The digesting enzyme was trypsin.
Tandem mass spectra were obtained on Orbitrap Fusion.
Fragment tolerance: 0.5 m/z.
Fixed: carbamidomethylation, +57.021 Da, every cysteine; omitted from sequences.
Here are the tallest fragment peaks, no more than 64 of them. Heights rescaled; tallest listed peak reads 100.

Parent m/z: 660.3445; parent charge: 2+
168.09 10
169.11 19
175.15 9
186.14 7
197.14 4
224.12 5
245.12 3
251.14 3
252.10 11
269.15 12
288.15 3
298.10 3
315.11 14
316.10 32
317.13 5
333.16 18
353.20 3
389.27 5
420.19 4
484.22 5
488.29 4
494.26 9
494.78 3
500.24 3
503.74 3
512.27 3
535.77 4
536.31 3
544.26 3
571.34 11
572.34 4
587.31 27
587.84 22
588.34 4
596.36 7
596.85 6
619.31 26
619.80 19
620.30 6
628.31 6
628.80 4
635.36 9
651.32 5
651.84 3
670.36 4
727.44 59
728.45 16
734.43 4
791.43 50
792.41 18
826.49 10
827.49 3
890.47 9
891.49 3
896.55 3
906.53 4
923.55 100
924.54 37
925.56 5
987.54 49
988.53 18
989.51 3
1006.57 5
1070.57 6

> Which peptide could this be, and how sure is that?
QGM(ox)PVGVM(ox)VTLR
Assignment confidence: firm, 99%

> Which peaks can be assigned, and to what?
791.43 = y7 | 987.54 = y9 | 316.10 = b3-NH3 | 587.31 = y11-H2O 2+ | 169.11 = b2-NH3 | 333.16 = b3 | 988.53 = y9 13C | 792.41 = y7 13C | 315.11 = b3-H2O | 168.09 = b2-H2O | 635.36 = y5 | 175.15 = y1 | 890.47 = y8 | 494.26 = y9 2+ | 596.36 = y11 2+ | 186.14 = b2 | 651.32 = parent-H2O 2+ | 389.27 = y3 | 488.29 = y4 | 734.43 = y6 | 891.49 = y8 13C | 288.15 = y2 | 512.27 = b5-NH3

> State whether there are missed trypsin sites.
Zero.

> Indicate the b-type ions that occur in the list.
b2 and b3.

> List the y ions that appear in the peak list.
y1, y2, y3, y4, y5, y6, y7, y8, y9 and y11.

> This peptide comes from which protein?
Large ribosomal subunit protein uL5 (rplE, Q110B9), residues 82 to 93.